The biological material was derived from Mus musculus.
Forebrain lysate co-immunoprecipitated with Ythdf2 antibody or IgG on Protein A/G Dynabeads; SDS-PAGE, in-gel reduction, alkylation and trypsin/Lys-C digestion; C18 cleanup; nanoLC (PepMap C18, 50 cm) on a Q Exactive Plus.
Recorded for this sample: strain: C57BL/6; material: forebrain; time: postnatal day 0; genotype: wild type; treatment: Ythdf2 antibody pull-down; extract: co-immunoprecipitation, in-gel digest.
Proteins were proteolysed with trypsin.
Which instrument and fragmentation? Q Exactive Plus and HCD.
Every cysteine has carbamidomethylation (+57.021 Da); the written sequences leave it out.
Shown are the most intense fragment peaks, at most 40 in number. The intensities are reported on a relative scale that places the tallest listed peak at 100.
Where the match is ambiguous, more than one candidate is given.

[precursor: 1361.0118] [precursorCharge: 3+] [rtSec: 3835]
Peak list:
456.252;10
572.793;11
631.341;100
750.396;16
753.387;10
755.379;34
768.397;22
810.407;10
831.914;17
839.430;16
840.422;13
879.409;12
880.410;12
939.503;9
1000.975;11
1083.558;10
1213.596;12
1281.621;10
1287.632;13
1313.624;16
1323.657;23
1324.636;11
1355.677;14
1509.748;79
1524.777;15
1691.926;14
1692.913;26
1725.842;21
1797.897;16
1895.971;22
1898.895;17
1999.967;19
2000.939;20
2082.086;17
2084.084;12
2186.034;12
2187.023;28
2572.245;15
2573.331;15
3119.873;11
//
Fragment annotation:
y6: 631.341
y7 +H: 768.397
y8 +A: 839.430
y12: 1313.624
y14 +PV: 1509.748
y14(2+): 755.379
y18: 1898.895
y19 +T: 1999.967
y21 +SV: 2186.034
b12: 1323.657
b18: 1895.971
b20 +SV: 2082.086
b25: 2572.245
b33(2+): 1725.842
y7-18: 750.396
y15-18(2+): 810.407
b14-18(2+): 753.387
b16-18(2+): 840.422
b18-18(2+): 939.503
b21-17(2+): 1083.558
b24-18(2+): 1213.596
y21 iso1: 2187.023
Candidates, best first:
- TFPSVRQSSGLYSLSSVVSVTSSSQPVTCNVAHPATNTK [60%]
- none of these [40%]